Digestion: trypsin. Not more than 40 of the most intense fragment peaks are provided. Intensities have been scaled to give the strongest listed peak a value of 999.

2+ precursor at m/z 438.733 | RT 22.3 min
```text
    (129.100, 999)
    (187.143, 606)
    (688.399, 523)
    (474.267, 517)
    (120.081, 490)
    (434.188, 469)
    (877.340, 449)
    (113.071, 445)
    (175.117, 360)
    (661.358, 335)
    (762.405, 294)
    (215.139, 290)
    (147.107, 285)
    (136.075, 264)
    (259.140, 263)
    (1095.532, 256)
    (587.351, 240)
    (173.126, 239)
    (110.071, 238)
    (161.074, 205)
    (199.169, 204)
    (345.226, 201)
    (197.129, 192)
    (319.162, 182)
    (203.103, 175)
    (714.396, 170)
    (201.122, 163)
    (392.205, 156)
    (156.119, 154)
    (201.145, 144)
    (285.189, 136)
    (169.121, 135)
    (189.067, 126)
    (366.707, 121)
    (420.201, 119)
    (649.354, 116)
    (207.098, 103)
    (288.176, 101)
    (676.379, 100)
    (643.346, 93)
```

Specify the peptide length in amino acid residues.
A total of 8 residues.

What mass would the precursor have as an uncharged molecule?
Mass (neutral) 875.451 Da, computed as (m/z − 1.00728) × 2.

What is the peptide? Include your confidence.
* GMTIEGLR	0.99

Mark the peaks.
{"a(2)": 161.074, "y(1)": 175.117, "b(2)": 189.067, "y(3)": 345.226, "y(4)": 474.267, "y(5)": 587.351, "y(6)": 688.399}

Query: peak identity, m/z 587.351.
m/z 587.351 represents y(5), namely the last 5 residues (IEGLR), charge 1+.

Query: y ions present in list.
y1, y3, y4, y5 and y6.

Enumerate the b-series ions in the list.
b2.

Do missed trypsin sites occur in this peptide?
No.